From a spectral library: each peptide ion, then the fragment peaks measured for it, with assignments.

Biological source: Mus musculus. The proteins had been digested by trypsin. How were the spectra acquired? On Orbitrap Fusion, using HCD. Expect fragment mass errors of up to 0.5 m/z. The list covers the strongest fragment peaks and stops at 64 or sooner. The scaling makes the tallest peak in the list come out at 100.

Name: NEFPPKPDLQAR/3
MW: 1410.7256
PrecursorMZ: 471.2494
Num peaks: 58
129.09 100
130.14 48
136.07 30
147.09 31
175.13 32 y1
187.19 29
216.14 25 a2
217.21 25
226.13 24 b2-H2O
246.14 27 y2
256.99 25
274.06 19
315.22 21
341.22 21 y6-H2O²⁺ or y9³⁺
357.23 37 b6²⁺
358.25 15
369.15 28
371.15 17
462.31 28
468.31 24
487.18 21 y4
511.42 89 y9²⁺
533.90 20
556.24 15
558.06 15
567.29 31 b5-H2O
570.00 44
616.29 15
636.30 13
666.38 18
681.37 48
682.33 15
699.29 37 y6
709.35 18
723.33 45
724.30 13
725.25 17
726.31 19
727.31 16
809.53 9
810.34 63 b7
811.37 24 b7+i
827.36 20 y7
828.24 18
829.24 8
908.46 4 b8-NH3
909.43 2 b8-NH3+i
924.47 24 y8
925.51 10 y8+i
967.33 4
992.65 3
1006.70 1
1014.36 1
1021.18 2
1039.45 2
1066.52 1
1074.33 1
1100.40 2
Estimated confidence: very strong

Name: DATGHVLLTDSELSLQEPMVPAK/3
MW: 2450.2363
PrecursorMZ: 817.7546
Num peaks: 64
129.12 11 y1-H2O
147.08 13 y1
159.04 8 a2
169.09 7 b2-H2O
173.12 13 b4²⁺
183.12 16
201.11 16 y2-NH3
211.21 15
221.09 7
229.15 9
242.19 7
258.13 9
300.13 6
312.13 9
315.17 100 y3
316.19 12
328.17 9
329.17 7
414.27 7 y4
441.22 6
482.27 6 b5
546.96 6 b11-H2O²⁺
555.68 7 b11²⁺
557.26 9
558.24 6
581.18 13 b6
611.31 9 b12-H2O²⁺
642.34 35 y6
643.30 11 y6+i
667.86 7 b13-H2O²⁺
694.37 14 b7
695.36 8
711.43 11 b14-H2O²⁺
720.39 7 b14²⁺
753.42 8 y7-H2O
771.38 18 y7
772.40 7
784.93 7
807.31 25 b8
808.47 9 b8+i
852.11 9
857.95 6
882.41 12 y8-NH3
899.42 21 y8
900.32 7 y8+i
905.11 6
908.36 12 b9
961.10 8
973.73 6
974.56 6
1012.48 9 y9
1023.47 16 b10
1069.19 6 b20²⁺
1092.29 10
1099.54 23 y10
1100.61 10 y10+i
1110.56 9 b11
1212.74 5 y11
1221.55 11 b12-H2O
1239.54 26 b12
1240.53 11 b12+i
1352.66 13 b13
1421.66 14 b14-H2O
1439.67 7 b14
Estimated confidence: very strong